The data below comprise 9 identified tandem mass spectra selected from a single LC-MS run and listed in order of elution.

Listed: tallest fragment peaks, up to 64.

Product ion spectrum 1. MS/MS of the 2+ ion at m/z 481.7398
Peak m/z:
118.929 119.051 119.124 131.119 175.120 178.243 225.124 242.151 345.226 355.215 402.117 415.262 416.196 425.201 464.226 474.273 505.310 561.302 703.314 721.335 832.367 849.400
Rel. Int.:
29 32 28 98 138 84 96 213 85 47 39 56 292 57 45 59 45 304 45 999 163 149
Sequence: IQC[Carbamidomethyl]SEAVR (high)
PTMs: carbamidomethylation on C3
Formula: C38H67N13O14S
Calculated mass: 961.4651 Da
Mass error: -0.1 ppm
Matched intensity: 82%
Assignments:
y1	175.120
b2-NH3	225.124
b2	242.151
y3	345.226
y7-H2O++	416.196
y7++	425.201
y4	474.273
y5	561.302
y6	721.335
y7-NH3	832.367
y7	849.400

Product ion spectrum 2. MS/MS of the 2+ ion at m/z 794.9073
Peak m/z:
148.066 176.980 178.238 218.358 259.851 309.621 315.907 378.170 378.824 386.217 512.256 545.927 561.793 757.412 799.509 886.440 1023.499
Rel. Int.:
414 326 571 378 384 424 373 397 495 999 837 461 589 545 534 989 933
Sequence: [Gln->pyro-Glu]-QLIEVHEDKQPGGR (fairly high)
PTMs: cyclisation to pyroglutamate on the N-terminus
Formula: C68H109N21O23
Calculated mass: 1587.8005 Da
Mass error: -0.3 ppm
Matched intensity: 51%
Organism: Caenorhabditis elegans
Assignments:
y4	386.217
y9++	512.256
y10++	561.793
y7	757.412
y8	886.440
y9	1023.499

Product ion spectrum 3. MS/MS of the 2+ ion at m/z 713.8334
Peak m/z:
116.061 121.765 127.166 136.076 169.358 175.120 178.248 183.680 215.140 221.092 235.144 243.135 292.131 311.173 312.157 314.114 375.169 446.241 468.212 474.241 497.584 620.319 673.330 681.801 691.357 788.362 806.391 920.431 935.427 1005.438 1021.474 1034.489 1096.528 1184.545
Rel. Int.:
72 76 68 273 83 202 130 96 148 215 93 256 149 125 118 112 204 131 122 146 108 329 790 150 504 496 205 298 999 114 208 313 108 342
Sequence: LEYTNDAPSNFR (high)
PTMs: none
Formula: C62H91N17O22
Calculated mass: 1425.6525 Da
Mass error: -0.1 ppm
Matched intensity: 42%
Organism: Caenorhabditis elegans
Assignments:
immonium Y	136.076
y1	175.120
a2	215.140
b2	243.135
y5	620.319
y6	691.357
y7-H2O	788.362
y7	806.391
y8	920.431
y9	1021.474
y10	1184.545

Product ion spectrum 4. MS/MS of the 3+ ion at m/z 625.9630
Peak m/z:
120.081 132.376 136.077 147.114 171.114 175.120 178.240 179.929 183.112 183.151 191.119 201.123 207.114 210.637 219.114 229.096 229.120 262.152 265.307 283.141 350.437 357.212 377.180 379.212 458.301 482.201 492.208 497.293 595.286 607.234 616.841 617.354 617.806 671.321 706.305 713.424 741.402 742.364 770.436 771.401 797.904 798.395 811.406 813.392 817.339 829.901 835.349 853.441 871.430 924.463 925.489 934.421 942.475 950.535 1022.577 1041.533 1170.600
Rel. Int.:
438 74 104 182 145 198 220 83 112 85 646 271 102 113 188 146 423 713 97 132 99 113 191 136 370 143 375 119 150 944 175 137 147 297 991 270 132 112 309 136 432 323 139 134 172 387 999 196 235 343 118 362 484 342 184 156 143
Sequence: LQHYEVTAVEVDDDSR (high)
PTMs: none
Formula: C79H122N22O31
Calculated mass: 1874.8646 Da
Mass error: +1.4 ppm
Matched intensity: 52%
Organism: Caenorhabditis elegans
Assignments:
immonium Y	136.077
int. AV	171.114
y1	175.120
int. VT-H2O	183.112
int. VT	201.123
int. EV	229.120
y2	262.152
y3	377.180
b3	379.212
y4	492.208
y5	607.234
b5	671.321
y6	706.305
y7-H2O	817.339
y7	835.349
b7	871.430
b8-H2O	924.463
y8	934.421
b8	942.475
b9	1041.533
b10	1170.600

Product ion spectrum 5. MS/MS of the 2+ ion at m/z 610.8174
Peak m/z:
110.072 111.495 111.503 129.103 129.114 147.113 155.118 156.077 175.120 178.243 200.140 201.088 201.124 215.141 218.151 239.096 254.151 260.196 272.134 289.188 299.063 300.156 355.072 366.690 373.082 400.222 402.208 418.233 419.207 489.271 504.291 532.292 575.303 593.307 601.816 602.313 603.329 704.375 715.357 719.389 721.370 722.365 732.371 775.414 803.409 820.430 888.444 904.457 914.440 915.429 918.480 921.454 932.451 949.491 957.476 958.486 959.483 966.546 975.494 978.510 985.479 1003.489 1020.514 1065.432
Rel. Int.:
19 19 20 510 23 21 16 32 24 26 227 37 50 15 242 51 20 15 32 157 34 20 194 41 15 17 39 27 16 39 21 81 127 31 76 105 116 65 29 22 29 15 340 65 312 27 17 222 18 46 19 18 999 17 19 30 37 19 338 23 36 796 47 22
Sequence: RDFLAEAEAKA (high)
PTMs: none
Formula: C53H85N15O18
Calculated mass: 1219.6197 Da
Mass error: +0.4 ppm
Matched intensity: 74%
Organism: Caenorhabditis elegans
Assignments:
a1	129.114
y2-H2O	200.140
int. AE	201.088
y2-NH3	201.124
y2	218.151
b2	272.134
y3	289.188
b6++	366.690
y4-H2O	400.222
b7++	402.208
y4	418.233
b3	419.207
y5	489.271
b4	532.292
precursor-H2O++	601.816
precursor-NH3++	602.313
b5	603.329
a6	704.375
b6	732.371
a7	775.414
b7	803.409
a8	904.457
b8-H2O	914.440
b8-NH3	915.429
b8	932.451
a9	975.494
b9-H2O	985.479
b9	1003.489

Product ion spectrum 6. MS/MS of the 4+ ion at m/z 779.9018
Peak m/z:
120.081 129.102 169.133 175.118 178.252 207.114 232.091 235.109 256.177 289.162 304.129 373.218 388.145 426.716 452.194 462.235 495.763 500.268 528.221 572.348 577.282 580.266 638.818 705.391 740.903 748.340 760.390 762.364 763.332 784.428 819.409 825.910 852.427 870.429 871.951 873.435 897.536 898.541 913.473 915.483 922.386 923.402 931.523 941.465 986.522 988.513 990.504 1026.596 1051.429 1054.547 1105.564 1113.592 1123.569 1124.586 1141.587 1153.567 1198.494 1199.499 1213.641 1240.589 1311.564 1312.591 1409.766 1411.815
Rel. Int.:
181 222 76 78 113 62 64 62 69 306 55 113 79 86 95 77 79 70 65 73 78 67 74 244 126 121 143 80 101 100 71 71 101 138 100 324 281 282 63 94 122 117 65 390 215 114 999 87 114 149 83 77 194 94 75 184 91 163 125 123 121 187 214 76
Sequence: RVPLDSDSAISFSSSSAPVNLIGEDAKPTR (fairly high)
PTMs: none
Formula: C133H218N38O48
Calculated mass: 3115.5786 Da
Mass error: -0.2 ppm
Matched intensity: 38%
Organism: Caenorhabditis elegans
Assignments:
b2-NH3++	120.081
y1	175.118
b2	256.177
y3	373.218
b8-H2O++	426.716
b9-H2O++	462.235
y5	572.348
y13++	705.391
y14++	740.903
y15++	784.428
b8-H2O	852.427
b8	870.429
y8	873.435
a9	913.473
b9	941.465
y9	986.522
y19++	988.513
b10	1054.547
a11	1113.592
b11-H2O	1123.569
b11	1141.587
y11	1213.641
y13	1409.766

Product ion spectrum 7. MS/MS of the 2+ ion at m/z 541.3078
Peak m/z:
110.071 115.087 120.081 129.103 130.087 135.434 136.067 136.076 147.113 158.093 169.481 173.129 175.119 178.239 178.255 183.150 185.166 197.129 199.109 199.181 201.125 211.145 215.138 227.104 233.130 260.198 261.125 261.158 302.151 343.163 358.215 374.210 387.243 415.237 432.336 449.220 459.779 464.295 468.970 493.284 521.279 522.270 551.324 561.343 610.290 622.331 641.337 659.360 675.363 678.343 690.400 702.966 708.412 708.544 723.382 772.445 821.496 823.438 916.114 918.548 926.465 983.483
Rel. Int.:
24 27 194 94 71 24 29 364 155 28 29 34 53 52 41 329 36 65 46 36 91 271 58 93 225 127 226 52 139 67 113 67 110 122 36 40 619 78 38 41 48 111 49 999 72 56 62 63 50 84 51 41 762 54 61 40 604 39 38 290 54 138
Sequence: YPLFPGFIK (high)
PTMs: none
Formula: C57H80N10O11
Calculated mass: 1080.6008 Da
Mass error: +0.2 ppm
Matched intensity: 73%
Organism: Caenorhabditis elegans
Assignments:
immonium F	120.081
y1-H2O	129.103
y1-NH3	130.087
immonium Y	136.076
y1	147.113
int. PL-CO	183.150
int. PL	211.145
a2	233.130
y2	260.198
b2	261.125
int. FPG	302.151
int. PLF	358.215
b3	374.210
int. LFPG	415.237
int. FPGF	449.220
y8++	459.779
a4	493.284
b4	521.279
y5	561.343
int. PLFPGF	659.360
y6	708.412
y7	821.496
y8	918.548

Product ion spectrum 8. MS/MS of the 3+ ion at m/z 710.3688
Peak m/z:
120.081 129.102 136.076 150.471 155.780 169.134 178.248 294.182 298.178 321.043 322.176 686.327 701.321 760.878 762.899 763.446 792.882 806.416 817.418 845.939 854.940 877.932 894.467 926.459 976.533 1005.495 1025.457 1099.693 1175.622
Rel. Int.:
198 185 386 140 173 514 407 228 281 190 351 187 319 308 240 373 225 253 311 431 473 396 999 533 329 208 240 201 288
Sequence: [Gln->pyro-Glu]-QLPVPSTTFGIATHISSDFK (fairly high)
PTMs: cyclisation to pyroglutamate on the N-terminus
Formula: C98H149N23O30
Calculated mass: 2128.0841 Da
Mass error: +0.2 ppm
Matched intensity: 34%
Assignments:
immonium F	120.081
y1-H2O	129.102
y2	294.182
b3	322.176
y14++	762.899
y15++	806.416
b16++	817.418
y16-H2O++	845.939
y16++	854.940
y9	1005.495
y11	1175.622

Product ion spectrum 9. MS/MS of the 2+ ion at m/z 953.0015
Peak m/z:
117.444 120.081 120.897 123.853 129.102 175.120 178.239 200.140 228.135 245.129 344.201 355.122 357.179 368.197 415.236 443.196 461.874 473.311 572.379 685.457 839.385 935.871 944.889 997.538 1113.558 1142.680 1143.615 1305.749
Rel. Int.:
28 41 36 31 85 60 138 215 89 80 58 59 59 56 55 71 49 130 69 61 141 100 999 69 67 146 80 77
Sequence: NIEQDYGSLEALVNVLK (fairly high)
PTMs: none
Formula: C84H137N21O29
Calculated mass: 1903.9891 Da
Mass error: -0.3 ppm
Matched intensity: 29%
Organism: Caenorhabditis elegans
Assignments:
y1-H2O	129.102
a2	200.140
b2	228.135
b3	357.179
y4	473.311
y5	572.379
y6	685.457
y11	1142.680
y12	1305.749

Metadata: Derived from Caenorhabditis elegans. Experimental condition: material: whole body; genotype: wild type; treatment: Pseudomonas lurida MYb11; time: 12 h post L4 (young adult); medium: peptone-free medium plates. Peptides were generated by digestion with trypsin. Fragmentation: HCD; instrument: Orbitrap Fusion Lumos.